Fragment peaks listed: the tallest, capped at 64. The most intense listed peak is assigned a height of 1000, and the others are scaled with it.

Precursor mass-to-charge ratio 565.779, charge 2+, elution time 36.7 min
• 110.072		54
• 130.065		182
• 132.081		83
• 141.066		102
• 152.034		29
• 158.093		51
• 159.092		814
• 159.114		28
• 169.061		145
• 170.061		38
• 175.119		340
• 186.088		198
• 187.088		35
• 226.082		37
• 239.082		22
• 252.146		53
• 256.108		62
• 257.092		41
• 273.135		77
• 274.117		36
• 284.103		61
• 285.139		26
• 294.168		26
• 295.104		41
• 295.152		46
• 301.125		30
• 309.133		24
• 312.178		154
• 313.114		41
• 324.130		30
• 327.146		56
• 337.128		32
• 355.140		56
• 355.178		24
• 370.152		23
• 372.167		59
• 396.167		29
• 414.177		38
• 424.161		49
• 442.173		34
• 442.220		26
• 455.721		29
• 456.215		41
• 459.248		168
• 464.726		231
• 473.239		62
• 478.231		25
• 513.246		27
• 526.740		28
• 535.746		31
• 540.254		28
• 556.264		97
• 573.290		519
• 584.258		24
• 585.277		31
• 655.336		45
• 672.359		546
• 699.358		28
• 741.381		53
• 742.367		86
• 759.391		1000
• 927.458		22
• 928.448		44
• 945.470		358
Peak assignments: y(1) +R (175.119), y(2) +H (312.178), y(3) +F (459.248), y(4) +N (573.290), y(5) +V (672.359), y(6) +S (759.391), y(7) +W (945.470), y(7)^2 (473.239), b(2) +AN (186.088), b(3) +W (372.167), y(2)-18 (294.168), y(2)-17 (295.152), y(3)-17 (442.220), y(4)-17 (556.264), y(5)-17 (655.336), y(6)-18 (741.381), y(6)-17 (742.367), y(7)-18 (927.458), y(7)-17 (928.448), y(7)-17^2 (464.726), b(2)-17 (169.061), b(3)-17 (355.140), b(4)-17 (442.173), b(5)-18 (540.254), a(2) (158.093), int(WS-18) (256.108), int(WS) (274.117), immonium H (110.072), immonium W (159.092)
Likeliest peptide: ANWSVNFHR (99%)
Modified residues: none; Formula: C51H71N17O13; Monoisotopic mass: 1129.5417 Da; Matched intensity: 78%; Organism: Homo sapiens; Order taken from the database: A1-N2

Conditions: Sample source (organism): Homo sapiens. Fragmentation used: HCD.